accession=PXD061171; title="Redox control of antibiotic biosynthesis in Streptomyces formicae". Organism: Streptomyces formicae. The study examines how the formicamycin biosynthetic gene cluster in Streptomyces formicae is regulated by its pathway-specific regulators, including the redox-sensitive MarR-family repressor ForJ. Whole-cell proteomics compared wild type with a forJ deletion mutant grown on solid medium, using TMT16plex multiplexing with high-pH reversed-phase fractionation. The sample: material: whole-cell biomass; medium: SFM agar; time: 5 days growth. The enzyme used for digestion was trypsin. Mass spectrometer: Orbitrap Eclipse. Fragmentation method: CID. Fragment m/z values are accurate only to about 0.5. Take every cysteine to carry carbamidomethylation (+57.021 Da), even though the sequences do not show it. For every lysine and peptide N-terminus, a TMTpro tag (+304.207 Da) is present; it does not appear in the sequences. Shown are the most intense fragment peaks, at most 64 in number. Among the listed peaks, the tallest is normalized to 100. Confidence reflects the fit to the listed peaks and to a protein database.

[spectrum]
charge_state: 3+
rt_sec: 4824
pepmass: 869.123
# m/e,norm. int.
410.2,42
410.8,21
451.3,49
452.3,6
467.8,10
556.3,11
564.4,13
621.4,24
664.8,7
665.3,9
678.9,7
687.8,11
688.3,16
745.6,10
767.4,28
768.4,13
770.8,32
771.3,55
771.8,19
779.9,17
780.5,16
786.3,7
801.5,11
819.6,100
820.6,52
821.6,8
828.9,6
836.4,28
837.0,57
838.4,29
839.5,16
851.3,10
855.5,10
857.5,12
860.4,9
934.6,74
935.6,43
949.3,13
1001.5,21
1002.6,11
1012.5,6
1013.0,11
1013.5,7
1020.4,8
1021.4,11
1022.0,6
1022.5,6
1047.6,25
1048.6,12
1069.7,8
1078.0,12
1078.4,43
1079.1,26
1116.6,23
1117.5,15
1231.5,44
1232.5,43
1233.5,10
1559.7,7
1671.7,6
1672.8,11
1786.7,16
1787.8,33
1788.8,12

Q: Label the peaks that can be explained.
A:
- 410.2: y5++
- 451.3: y1
- 452.3: y1 isotope
- 467.8: y6++
- 564.4: y2
- 621.4: y3
- 665.3: b9++
- 678.9: y10-H2O++
- 688.3: y10++
- 745.6: y11++
- 767.4: b4
- 768.4: b4 isotope
- 770.8: b11-H2O++
- 779.9: b11++
- 801.5: y5-H2O
- 819.6: y5
- 820.6: y5 isotope
- 836.4: b12++
- 838.4: b5
- 839.5: b5 isotope
- 934.6: y6
- 935.6: y6 isotope
- 1001.5: b6
- 1002.6: b6 isotope
- 1012.5: b16-H2O++
- 1021.4: b16++
- 1047.6: y7
- 1048.6: y7 isotope
- 1078.4: b17++
- 1116.6: b7
- 1117.5: b7 isotope
- 1231.5: b8
- 1671.7: b12
- 1786.7: b13

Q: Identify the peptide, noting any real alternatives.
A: AEYVAYDDPTELDPTGLK
Assignment confidence: confident, 99%
Other possibilities: nothing close

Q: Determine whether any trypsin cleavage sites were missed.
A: No missed cleavages.

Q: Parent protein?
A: N-succinyl-L,L-diaminopimelate aminotransferase alternative (KY5_5242, A0A291QEM9), residues 134 to 151.

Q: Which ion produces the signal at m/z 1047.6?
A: Peak at m/z 1047.6, assigned y7: the last 7 residues (LDPTGLK), charge 1+.